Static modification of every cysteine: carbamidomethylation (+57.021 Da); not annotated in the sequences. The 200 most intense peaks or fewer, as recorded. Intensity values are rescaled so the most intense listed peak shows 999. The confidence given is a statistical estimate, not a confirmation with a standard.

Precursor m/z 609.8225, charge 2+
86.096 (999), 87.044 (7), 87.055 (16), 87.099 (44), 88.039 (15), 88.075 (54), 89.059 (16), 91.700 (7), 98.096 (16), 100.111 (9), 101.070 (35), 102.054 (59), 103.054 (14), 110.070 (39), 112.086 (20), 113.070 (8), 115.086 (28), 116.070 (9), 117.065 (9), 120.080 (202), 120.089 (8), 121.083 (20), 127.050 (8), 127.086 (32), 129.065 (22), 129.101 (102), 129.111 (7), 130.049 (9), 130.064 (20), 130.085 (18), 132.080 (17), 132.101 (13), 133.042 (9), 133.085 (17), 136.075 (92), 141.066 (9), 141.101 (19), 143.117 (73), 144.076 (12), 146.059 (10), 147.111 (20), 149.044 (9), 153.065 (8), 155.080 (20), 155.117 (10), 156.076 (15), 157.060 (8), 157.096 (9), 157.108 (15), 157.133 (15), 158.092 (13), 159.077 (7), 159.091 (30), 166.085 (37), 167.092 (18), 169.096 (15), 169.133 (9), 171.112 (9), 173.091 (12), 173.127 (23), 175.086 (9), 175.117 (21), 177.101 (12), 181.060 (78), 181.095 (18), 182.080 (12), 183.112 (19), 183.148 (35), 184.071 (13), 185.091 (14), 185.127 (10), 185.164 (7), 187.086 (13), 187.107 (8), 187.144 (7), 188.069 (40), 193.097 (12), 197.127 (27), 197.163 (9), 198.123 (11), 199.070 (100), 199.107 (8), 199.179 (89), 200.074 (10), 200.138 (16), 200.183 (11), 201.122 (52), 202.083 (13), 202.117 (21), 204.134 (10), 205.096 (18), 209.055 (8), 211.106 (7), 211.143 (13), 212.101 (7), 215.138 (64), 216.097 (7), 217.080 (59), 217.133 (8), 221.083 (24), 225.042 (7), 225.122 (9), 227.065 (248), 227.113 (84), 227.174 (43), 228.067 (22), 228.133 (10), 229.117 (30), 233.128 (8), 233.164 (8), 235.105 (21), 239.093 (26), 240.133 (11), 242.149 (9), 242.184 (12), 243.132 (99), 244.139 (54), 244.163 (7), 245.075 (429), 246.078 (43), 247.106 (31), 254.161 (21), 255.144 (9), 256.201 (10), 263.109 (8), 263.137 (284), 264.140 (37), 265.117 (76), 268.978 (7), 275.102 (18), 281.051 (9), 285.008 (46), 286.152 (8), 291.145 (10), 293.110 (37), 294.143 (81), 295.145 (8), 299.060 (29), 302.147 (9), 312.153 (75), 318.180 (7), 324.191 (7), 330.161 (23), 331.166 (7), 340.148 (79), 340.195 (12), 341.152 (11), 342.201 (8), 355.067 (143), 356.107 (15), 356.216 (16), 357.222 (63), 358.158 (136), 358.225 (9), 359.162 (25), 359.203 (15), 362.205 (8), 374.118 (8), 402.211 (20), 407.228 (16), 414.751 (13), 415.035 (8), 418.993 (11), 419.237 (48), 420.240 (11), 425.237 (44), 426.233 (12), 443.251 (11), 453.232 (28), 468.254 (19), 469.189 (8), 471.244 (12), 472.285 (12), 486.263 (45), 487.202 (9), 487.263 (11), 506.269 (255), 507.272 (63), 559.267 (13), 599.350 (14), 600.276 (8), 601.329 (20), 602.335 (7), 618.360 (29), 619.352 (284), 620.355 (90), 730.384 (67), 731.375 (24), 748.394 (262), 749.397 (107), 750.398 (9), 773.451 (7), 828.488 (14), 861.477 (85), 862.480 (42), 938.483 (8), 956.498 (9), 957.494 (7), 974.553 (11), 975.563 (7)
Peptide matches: {"EDLLEISRPF": "99%"}
PTMs: none
Error: +1.0 ppm
Share of listed intensity explained: 64%
Bonds covered: 8 of 9
Measured neutral mass: 1217.630 Da
Residues whose order the peaks leave open: E1-D2
Interpreted peaks: immonium L/I 86.096, b2 245.075, y2 263.137, y5 619.352, y6 748.394, y4 506.269, b2-H2O 227.065, immonium F 120.080, b3 358.158, y6 isotope 749.397, internal-LE 243.132, y5 isotope 620.355, internal-LL-CO 199.179, y7 861.477, b3-H2O 340.148, y6-H2O 730.384, internal-LE-CO 215.138, y4 isotope 507.272, internal-ISR 357.222, a2 217.080, a1 102.054, internal-SR 244.139, internal-IS 201.122, y3 419.237, internal-EISR 486.263, immonium L/I isotope 87.099, b2 isotope 246.078, internal-LL 227.174, y7 isotope 862.480, y2 isotope 264.140, y1 166.085, internal-DL 229.117, b4-H2O 453.232, b3 isotope 359.162, a3 330.161, internal-IS-CO 173.127, b2-H2O isotope 228.067, internal-RP 254.161, immonium R-NH3 112.086, immonium F isotope 121.083, y3-NH3 402.211, internal-IS-H2O 183.112, internal-LLE 356.216, immonium D 88.039, b4 471.244, internal-LL-CO isotope 200.183, y8 974.553, internal-EISR isotope 487.263, b3-H2O isotope 341.152, a4 443.251, y3 isotope 420.240, y6 2nd isotope 750.398, internal-ISR isotope 358.225, b8 956.498, internal-LE-H2O 225.122, b8-H2O 938.483, internal-DLL 342.201, a3 isotope 331.166, immonium R 129.111, b8 isotope 957.494, y8 isotope 975.563

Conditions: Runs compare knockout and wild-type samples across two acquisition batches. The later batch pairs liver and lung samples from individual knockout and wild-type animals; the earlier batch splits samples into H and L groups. Sample conditions: genotype: wild type. Peptides were produced with trypsin as the protease. Fragmentation: HCD.